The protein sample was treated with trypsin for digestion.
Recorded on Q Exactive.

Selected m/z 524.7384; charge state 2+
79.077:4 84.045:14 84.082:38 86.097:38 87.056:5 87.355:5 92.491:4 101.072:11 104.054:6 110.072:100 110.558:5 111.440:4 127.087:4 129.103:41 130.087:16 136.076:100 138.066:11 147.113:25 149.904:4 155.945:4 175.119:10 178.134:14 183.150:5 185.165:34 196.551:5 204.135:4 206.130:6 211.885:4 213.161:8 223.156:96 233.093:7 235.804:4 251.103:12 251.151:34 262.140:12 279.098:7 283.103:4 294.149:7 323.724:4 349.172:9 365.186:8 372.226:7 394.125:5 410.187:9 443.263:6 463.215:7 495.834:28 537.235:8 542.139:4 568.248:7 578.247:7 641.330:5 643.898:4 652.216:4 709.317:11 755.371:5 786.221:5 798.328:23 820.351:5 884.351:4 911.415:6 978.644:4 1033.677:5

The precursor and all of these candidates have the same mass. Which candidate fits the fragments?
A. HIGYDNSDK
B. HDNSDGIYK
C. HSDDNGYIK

Best fit: A

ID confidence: 0.99
Explained peaks: {"K-17 immonium": 84.082, "L/I immonium": 86.097, "N immonium": 87.056, "H immonium": 110.072, "y1-18": 129.103, "y1-17": 130.087, "Y immonium": 136.076, "y1": 147.113, "a2": 223.156, "YD-28 internal": 251.103, "b2": 251.151, "y2": 262.140, "YD internal": 279.098, "y3": 349.172, "y4": 463.215, "b5-18": 568.248, "y5": 578.247, "y7": 798.328, "b8-18": 884.351, "y8": 911.415}